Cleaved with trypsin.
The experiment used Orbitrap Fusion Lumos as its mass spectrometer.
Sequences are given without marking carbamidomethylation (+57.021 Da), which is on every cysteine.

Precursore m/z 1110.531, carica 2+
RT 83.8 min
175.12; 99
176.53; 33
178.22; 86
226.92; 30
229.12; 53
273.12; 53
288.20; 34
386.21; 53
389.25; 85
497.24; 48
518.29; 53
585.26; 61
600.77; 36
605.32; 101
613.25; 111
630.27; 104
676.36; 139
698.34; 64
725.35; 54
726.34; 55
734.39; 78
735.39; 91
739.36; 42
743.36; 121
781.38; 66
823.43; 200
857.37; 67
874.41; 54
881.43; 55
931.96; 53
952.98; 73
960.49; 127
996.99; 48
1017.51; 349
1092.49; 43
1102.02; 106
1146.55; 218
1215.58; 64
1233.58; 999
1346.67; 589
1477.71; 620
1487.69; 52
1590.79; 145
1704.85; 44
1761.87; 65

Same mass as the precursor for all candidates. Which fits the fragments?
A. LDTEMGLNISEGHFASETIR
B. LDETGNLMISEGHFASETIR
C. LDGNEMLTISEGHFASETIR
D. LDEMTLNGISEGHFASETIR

LDETGNLMISEGHFASETIR, choice B. Count the b and y ions that match: 16 for A, 23 for B, 14 for C and 15 for D.

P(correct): 0.99
Peaks accounted for:
- y1+, 175.12
- y2+, 288.20
- y3+, 389.25
- y4+, 518.29
- y5+, 605.32
- y6+, 676.36
- y7+, 823.43
- y8+, 960.49
- y9+, 1017.51
- y10+, 1146.55
- y11+, 1233.58
- y12+, 1346.67
- y13+, 1477.71
- y13++, 739.36
- y14+, 1590.79
- y15+, 1704.85
- y16+, 1761.87
- y16++, 881.43
- y17++, 931.96
- b2+, 229.12
- b6+, 630.27
- b7+, 743.36
- b8+, 874.41
- y11-H2O+, 1215.58
- b6-NH3+, 613.25
- b7-H2O+, 725.35
- b7-NH3+, 726.34
- b8-NH3+, 857.37
- prec-NH3++, 1102.02
- int. TGN, 273.12
- int. TGNL, 386.21